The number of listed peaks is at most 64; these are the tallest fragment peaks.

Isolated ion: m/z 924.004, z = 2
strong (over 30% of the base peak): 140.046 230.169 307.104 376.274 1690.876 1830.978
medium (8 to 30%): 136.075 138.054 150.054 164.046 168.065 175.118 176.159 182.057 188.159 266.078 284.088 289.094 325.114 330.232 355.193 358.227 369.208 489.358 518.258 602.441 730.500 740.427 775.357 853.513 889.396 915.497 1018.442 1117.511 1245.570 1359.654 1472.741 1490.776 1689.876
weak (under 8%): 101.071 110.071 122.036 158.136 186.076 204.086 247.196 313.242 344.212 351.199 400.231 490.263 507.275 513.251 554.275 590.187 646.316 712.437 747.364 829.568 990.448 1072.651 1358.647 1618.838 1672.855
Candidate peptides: {"(+229.16)-QC(+57.02)QENEVQLLK(+229.16)": 0.99}
Modifications: a TMT 6/10/11-plex tag on the N-terminus, carbamidomethylation on C2 and a TMT 6/10/11-plex tag on K11
Theoretical neutral mass: 1846.0024 Da
Explained intensity: 39%
Bond coverage: 10 of 10
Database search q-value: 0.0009
Observed mass: 1845.993 Da
What each peak is:
- 376.274: y1
- 489.358: y2
- 602.441: y3
- 730.500: y4
- 829.568: y5
- 1072.651: y7
- 358.227: b1
- 518.258: b2
- 646.316: b3
- 775.357: b4
- 889.396: b5
- 1018.442: b6
- 1117.511: b7
- 1245.570: b8
- 1358.647: b9
- 330.232: a1
- 490.263: a2
- 747.364: a4
- 990.448: a6
- 915.497: parent-NH3²⁺
- 101.071: imm Q
- 230.169: cleaved tag

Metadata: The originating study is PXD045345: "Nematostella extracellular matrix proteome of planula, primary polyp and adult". Taxon: Nematostella vectensis. Sample conditions: material: decellularized mesoglea (extracellular matrix). Digested with trypsin. The mass spectrometer used for acquisition was Q Exactive.